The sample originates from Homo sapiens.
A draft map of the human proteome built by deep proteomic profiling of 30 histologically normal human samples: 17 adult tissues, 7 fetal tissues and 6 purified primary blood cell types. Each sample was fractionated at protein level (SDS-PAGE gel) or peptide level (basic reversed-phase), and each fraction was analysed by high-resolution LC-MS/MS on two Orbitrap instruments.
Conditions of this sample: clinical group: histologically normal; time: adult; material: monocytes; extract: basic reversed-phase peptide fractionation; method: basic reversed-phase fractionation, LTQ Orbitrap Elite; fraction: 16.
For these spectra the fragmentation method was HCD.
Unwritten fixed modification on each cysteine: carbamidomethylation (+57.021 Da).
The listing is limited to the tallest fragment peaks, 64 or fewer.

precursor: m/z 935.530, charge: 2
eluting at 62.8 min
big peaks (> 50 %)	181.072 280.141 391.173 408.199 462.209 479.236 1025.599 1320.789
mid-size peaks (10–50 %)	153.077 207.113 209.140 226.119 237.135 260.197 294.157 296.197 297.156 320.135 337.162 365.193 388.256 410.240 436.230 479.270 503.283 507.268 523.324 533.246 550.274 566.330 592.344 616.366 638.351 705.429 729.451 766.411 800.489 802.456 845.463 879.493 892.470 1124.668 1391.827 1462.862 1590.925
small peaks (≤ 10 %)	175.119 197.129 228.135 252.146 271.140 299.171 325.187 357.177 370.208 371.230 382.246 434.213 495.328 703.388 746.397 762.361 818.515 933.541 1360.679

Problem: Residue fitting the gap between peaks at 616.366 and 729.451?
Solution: The spacing comes out at 113.085. That corresponds to leucine or isoleucine (L/I), residue mass 113.084.

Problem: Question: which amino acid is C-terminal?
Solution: Lysine, symbol K.

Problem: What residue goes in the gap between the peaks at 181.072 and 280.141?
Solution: The gap equals 99.069 and corresponds to valine (V), which has a residue mass of 99.068.

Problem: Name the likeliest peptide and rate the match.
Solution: (carb)-HVGAAAPVVPQALIDQLK - 0.99

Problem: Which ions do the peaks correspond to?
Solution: 153.077 = a1, 181.072 = b1, 197.129 = internal PV, 226.119 = internal PQ, 228.135 = internal VGA, 252.146 = a2, 260.197 = y2, 271.140 = internal GAAA, 280.141 = b2, 296.197 = internal PVV, 297.156 = internal PQA, 299.171 = internal VGAA, 325.187 = internal VPQ, 337.162 = b3, 357.177 = internal IDQ, 371.230 = y3-NH3, 388.256 = y3, 408.199 = b4, 410.240 = internal PQAL, 479.236 = b5, 503.283 = y4, 523.324 = internal PQALI, 550.274 = b6, 592.344 = internal PVVPQA, 616.366 = y5, 638.351 = internal PQALID, 729.451 = y6, 746.397 = b8, 800.489 = y7, 845.463 = b9, 1025.599 = y9, 1124.668 = y10, 1320.789 = y12, 1391.827 = y13, 1462.862 = y14, 1590.925 = y16

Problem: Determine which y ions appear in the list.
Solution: y2, y3, y4, y5, y6, y7, y9, y10, y12, y13, y14 and y16.

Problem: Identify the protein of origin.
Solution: Protein-L-isoaspartate(D-aspartate) O-methyltransferase (PCMT1, P22061), residues 157 to 174.

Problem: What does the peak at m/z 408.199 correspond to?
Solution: Peak m/z 408.199 -> b4: the first 4 residues (HVGA), charge 1+.

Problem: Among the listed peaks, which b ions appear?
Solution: b1, b2, b3, b4, b5, b6, b8 and b9.